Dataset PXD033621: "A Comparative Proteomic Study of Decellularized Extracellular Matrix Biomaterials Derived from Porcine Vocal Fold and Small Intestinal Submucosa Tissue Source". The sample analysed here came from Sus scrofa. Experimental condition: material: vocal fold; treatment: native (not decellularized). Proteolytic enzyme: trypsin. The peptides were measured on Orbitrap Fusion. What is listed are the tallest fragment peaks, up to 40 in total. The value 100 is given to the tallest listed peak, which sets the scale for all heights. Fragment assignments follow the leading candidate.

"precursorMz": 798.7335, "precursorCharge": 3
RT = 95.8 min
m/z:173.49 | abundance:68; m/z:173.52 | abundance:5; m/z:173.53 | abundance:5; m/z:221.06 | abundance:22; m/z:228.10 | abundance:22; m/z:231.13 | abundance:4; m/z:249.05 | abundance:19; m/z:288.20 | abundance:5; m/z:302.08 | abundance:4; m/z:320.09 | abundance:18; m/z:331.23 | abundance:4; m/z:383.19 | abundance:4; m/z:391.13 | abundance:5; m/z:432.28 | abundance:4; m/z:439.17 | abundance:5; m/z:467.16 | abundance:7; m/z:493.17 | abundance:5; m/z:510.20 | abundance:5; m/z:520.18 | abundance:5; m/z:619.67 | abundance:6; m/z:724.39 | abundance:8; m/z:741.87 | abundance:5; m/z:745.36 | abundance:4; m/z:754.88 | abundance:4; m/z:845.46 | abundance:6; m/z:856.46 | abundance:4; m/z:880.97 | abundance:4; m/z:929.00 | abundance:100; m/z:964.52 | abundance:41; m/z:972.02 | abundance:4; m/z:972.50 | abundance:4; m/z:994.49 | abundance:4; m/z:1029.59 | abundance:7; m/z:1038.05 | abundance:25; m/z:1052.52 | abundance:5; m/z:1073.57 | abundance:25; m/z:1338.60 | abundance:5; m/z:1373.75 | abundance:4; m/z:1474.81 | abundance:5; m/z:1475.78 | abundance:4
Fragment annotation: y3 +LAK (331.23); y4 +T (432.28); y10 (1029.59); y13 +SEK (1373.75); y14 +T (1474.81); y18++ (929.00); y19++ +A (964.52); y20++ +F (1038.05); y21++ +A (1073.57); b2 +SC[Carboxymethyl] (249.05); b3 +A (320.09); b4 +F (467.16); b3-H2O (302.08); b5-H2O (520.18); a2 (221.06); PADV internal (383.19)
Match: SC[Carboxymethyl]AFAPADVTSEKDVQAALTLAK
Confidence: probable
Mods: carboxymethylation on C2
Molecular formula: C103H168N26O37S
Protein's organism: Sus scrofa
Precursor neutral mass: 2393.179 Da
Residues the ladder does not order: S1-C2, P6-V9, S11-K13, D14-L19, L21-K23